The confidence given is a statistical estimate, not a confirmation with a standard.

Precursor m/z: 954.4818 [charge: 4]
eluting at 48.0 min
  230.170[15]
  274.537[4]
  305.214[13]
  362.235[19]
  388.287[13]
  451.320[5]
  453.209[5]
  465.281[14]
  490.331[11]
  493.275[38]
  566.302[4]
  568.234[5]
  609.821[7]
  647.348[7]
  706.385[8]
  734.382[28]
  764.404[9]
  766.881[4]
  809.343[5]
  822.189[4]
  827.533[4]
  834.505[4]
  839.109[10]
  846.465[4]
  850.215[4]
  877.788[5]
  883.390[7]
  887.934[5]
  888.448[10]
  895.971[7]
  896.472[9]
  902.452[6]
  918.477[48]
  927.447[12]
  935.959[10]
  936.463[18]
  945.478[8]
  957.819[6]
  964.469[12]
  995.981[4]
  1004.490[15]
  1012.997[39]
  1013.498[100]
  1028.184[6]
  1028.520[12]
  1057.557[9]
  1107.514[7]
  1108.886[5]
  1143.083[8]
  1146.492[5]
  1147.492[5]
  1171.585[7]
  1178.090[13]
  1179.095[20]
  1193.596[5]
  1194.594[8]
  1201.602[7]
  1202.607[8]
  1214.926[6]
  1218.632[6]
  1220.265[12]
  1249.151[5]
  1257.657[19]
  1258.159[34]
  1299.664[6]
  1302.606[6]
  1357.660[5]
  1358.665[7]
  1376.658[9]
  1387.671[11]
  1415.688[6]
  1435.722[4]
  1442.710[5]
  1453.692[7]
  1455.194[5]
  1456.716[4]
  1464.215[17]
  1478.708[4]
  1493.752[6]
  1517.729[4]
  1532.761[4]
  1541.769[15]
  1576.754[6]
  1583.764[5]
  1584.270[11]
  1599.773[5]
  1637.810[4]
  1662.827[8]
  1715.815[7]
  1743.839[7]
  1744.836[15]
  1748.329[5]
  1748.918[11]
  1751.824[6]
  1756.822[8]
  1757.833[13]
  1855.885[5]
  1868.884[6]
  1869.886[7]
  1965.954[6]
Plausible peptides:
- [TMTpro]-GMPGSPGGPGSDGK[TMTpro]PGPPGSQGESGRPGPPGPSGPR - 0.90
Formula: C149[13C]14H258N46[15N]4O53S
Calculated monoisotopic mass: 3813.9102 Da
Mass error: -3.2 ppm
Share of listed intensity explained: 46%
Bond coverage: 15 of 35
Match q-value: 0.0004
From protein: Collagen alpha-1(III) chain (COL3A1, P02461)
Precursor neutral mass: 3813.898 Da
Stretches of unproven order: P3-G4, P6-G7, P9-D12, G13-K14, P17-S20, Q21-E23, G25-R26, P27-G28, P29-R36
Ion assignments:
whole tag: 305.21
b1: 362.24
internal PGSPGG: 453.21
a2: 465.28
b2: 493.28
y12^2+: 566.30
y13^2+: 609.82
b4: 647.35
a5: 706.39
b5: 734.38
y8: 764.40
y16^2+: 766.88
internal PGSDGK[TMTpro]: 846.47
b7: 888.45
b14^2+: 895.97
b14^2+ M+1: 896.47
y10: 918.48
y20-NH3^2+: 927.45
y20^2+: 935.96
y20^2+ M+1: 936.46
b8: 945.48
y21^2+: 964.47
y22-NH3^2+: 1004.49
y22^2+: 1013.00
y11-NH3: 1057.56
y13-NH3: 1201.60
y13-NH3 M+1: 1202.61
y13: 1218.63
y24-NH3^2+: 1249.15
y24^2+: 1257.66
y24^2+ M+1: 1258.16
y15-NH3: 1387.67
y28^2+: 1435.72
y16: 1532.76
y19-NH3: 1756.82
y19-NH3 M+1: 1757.83

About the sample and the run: The material is from Homo sapiens. The sample: strain: IMR-90; material: lung fibroblast culture supernatant (secretome); method: TMT multiplexed, Orbitrap Fusion Lumos; extract: tryptic peptides. Enzymatic digestion was performed using trypsin.